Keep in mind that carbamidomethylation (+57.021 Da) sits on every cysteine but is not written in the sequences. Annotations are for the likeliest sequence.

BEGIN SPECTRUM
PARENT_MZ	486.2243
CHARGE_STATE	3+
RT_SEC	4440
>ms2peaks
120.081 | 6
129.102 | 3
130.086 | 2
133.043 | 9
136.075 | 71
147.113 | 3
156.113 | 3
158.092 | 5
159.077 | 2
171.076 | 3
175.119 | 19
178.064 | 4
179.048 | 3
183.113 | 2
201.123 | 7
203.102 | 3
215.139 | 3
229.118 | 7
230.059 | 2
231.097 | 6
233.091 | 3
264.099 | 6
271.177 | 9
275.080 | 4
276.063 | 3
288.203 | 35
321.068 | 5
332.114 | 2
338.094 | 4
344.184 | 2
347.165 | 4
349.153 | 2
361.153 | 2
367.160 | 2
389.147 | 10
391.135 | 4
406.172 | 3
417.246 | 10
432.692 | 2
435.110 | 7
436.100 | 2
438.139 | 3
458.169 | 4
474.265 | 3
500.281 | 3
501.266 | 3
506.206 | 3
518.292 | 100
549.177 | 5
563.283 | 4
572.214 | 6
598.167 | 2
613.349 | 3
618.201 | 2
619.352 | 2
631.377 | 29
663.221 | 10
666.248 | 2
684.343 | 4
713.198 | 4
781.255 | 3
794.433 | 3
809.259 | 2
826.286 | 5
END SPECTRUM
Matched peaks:
- imm. C(cam), 133.043
- imm. Y, 136.075
- y(1)-NH3, 158.092
- y(1), 175.119
- a(2), 201.123
- int(TE-CO), 203.102
- int(IT), 215.139
- b(2), 229.118
- int(TE), 231.097
- y(2)-NH3, 271.177
- int(CN), 275.080
- int(DC), 276.063
- y(2), 288.203
- int(CC), 321.068
- int(ITE), 344.184
- a(3), 361.153
- b(3), 389.147
- y(3), 417.246
- int(CCN), 435.110
- y(4)-H2O, 500.281
- y(4)-NH3, 501.266
- y(4), 518.292
- b(4), 549.177
- y(5), 631.377
- b(5), 663.221
- y(6), 794.433
- b(6)-NH3, 809.259
- b(6), 826.286
Matches:
1. LDCCNYITELR, very strong, 99%
Calculated mass: 1455.6486 Da
Precursor error: +1.7 ppm
Explained intensity: 77%
Neutral mass: 1455.651 Da
Order not fixed by the main ion series: L1-D2

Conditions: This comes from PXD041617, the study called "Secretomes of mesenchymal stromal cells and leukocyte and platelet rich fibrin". Taxonomy: Homo sapiens. The sample: material: L-PRF conditioned medium; extract: conditioned medium, 3 kDa ultrafiltration. The digest was prepared with trypsin. Fragmentation: HCD; instrument: LTQ Orbitrap Elite.